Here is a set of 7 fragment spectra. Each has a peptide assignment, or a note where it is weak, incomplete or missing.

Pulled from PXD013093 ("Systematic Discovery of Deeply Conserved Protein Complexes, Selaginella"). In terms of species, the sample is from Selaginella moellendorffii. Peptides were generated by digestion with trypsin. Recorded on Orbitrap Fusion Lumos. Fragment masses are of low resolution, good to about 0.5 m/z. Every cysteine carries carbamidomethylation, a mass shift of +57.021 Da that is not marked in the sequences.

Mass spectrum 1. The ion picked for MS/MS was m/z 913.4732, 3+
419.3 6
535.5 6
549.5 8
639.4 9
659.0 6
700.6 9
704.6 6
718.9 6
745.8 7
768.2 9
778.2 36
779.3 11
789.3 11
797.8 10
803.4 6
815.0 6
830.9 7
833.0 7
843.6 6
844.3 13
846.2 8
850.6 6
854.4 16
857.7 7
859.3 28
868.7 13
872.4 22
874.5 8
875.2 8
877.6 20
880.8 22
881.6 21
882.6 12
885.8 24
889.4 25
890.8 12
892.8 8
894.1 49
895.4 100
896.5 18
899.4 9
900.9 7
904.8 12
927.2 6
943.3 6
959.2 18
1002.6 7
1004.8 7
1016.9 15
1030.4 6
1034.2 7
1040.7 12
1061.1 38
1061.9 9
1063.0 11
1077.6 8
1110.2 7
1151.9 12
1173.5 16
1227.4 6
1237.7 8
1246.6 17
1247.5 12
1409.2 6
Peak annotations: nothing assigned
Peptide matches: no confident match

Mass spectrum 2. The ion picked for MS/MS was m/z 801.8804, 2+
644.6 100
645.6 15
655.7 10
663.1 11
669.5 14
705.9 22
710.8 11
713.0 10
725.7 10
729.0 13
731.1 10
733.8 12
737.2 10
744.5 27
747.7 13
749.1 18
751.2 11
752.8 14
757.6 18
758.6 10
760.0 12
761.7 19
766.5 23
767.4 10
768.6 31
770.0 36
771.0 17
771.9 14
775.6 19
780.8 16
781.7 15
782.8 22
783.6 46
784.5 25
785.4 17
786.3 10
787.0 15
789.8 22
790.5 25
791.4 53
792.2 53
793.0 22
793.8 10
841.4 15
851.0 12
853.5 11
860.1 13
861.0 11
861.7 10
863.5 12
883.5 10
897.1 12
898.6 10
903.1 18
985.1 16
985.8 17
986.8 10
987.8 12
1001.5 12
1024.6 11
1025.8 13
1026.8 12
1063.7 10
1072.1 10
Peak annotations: nothing assigned
Peptide matches: no reliable match

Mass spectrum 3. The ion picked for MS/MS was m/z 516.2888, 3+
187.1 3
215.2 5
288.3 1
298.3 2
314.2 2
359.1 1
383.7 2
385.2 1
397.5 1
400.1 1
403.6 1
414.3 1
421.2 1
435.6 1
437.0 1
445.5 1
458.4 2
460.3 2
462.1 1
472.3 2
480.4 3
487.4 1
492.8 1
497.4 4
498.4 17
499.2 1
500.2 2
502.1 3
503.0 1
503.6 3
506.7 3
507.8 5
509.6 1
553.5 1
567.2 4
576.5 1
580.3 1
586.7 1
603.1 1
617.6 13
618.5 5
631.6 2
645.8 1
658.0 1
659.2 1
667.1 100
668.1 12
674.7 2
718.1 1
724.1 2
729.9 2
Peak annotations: 617.6 = y12++ | 667.1 = y13++ | 215.2 = b2+ | 187.1 = a2+
Peptide matches:
1. TLVTEMLEGAGLGKK (75%)

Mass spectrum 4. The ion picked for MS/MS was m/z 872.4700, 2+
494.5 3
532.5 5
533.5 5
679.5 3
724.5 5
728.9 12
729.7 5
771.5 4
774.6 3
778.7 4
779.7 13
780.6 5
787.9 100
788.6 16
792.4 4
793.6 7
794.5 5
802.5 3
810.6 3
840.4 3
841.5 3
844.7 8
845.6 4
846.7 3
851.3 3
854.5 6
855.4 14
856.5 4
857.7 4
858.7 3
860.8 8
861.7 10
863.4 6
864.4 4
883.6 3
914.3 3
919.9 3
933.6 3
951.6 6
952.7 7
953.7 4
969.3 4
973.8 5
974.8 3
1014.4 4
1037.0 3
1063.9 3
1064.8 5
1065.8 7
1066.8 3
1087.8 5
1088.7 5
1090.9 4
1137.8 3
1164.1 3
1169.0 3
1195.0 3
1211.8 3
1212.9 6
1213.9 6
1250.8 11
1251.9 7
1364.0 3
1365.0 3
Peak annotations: 844.7 = y7+ | 973.8 = y8+ | 1087.8 = y9+ | 1250.8 = y10+ | 1364.0 = y11+ | 787.9 = y13++ | 494.5 = b5+ | 883.6 = b8-NH3+ | 845.6 = y7+ iso1 | 974.8 = y8+ iso1 | 1251.9 = y10+ iso1 | 1365.0 = y11+ iso1
Peptide matches:
1. AVPLLYNEPWETLAK (50%)

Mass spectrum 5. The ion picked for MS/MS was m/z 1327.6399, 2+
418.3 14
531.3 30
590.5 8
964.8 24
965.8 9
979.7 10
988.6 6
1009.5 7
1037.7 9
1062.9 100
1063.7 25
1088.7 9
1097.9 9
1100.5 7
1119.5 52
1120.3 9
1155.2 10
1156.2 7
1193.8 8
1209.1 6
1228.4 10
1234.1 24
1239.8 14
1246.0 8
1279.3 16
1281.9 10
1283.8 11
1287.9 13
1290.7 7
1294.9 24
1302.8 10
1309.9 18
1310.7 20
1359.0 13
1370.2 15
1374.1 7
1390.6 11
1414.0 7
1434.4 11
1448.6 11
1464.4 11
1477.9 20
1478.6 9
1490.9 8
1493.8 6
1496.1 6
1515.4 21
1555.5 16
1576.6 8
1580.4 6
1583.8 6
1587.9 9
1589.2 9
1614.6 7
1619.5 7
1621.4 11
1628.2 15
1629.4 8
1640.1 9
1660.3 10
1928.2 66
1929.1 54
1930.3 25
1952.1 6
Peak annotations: 590.5 = y6+ | 979.7 = y9+ | 1928.2 = y17+ | 964.8 = y17++ | 1062.9 = y19++ | 1119.5 = y20++ | 418.3 = b3+ | 531.3 = b4+ | 1952.1 = b16+ | 1587.9 = b13-NH3+ | 1414.0 = a12+ | 1309.9 = y12-H2O+ or b11-H2O+ | 1310.7 = y12-NH3+ or b11-NH3+ | 1929.1 = y17+ iso1
Peptide matches:
1. (+42.01)-M(+15.99)EVIPVPCLDDNYAYLIIDGASK (45%)

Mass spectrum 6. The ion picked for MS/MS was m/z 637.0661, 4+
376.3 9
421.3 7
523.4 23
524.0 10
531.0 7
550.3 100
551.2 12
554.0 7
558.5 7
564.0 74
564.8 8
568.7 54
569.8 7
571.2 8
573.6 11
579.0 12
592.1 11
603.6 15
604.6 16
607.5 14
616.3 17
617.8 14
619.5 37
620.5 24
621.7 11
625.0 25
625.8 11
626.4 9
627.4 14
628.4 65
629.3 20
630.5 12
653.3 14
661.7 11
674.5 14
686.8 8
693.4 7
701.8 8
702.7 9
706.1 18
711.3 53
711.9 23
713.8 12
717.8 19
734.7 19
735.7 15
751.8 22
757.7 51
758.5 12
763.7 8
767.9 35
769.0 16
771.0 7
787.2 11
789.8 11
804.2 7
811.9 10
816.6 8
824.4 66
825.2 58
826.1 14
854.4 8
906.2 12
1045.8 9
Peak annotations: nothing assigned
Peptide matches: unassigned

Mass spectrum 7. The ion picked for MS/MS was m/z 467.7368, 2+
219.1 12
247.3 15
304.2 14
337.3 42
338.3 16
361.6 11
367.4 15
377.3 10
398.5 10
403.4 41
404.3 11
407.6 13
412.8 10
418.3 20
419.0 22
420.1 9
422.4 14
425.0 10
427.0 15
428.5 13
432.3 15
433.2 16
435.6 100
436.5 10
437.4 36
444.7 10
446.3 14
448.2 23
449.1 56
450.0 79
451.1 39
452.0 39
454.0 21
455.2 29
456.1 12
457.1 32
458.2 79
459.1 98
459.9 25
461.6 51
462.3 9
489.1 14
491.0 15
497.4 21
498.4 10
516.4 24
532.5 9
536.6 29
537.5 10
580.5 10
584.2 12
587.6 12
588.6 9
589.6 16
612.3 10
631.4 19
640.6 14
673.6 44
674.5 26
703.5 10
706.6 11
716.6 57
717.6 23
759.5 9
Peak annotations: 304.2 = y2+ | 403.4 = y3+ | 516.4 = y4+ | 587.6 = y5+ | 716.6 = y6+ | 219.1 = b2+ | 631.4 = b6+ | 459.1 = precursor-H2O++ | 404.3 = y3+ iso1 | 717.6 = y6+ iso1
Peptide matches:
1. AM(+15.99)EALVER (85%)